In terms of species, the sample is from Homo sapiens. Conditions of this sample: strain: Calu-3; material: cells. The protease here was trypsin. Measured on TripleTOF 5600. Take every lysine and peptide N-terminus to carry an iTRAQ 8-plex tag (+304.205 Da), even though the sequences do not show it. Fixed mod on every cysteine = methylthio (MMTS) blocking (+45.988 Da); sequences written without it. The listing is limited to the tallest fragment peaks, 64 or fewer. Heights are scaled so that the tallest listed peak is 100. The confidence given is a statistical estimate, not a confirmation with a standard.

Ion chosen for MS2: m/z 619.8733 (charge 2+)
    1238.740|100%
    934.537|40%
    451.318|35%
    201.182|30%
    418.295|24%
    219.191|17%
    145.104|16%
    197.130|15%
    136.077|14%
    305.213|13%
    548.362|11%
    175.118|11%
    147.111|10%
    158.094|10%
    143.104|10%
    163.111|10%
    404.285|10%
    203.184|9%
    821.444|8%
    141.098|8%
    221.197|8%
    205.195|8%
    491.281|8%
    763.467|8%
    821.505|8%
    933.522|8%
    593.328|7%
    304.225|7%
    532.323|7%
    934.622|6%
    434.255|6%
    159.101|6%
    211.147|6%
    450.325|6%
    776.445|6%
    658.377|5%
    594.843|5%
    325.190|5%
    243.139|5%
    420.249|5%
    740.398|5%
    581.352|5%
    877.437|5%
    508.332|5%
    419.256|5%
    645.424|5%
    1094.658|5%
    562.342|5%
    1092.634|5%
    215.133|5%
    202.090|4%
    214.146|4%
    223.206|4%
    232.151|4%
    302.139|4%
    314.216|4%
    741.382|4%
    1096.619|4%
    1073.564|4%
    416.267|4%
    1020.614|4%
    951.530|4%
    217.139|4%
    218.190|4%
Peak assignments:
- y1, 175.118
- y3, 416.267
- y5, 658.377
- y6, 821.444
- b1, 418.295
- b2, 581.352
- b5, 951.530
- y1-NH3, 158.094
- b5-H2O, 933.522
- b5-NH3, 934.537
- immonium Y, 136.077
Candidate peptides: {"LYLEQLR": "high, 95%"}
PTMs: only the fixed ones; Elemental formula: C50[13C]7H95N14[15N]O15; Calculated mass: 1237.7337 Da; Mass error: -1.4 ppm; Bonds covered: 5 of 6; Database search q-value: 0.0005; From protein: U3 small nucleolar RNA-interacting protein 2 (RRP9, O43818); Measured neutral mass: 1237.732 Da; Stretches of unproven order: L3-E4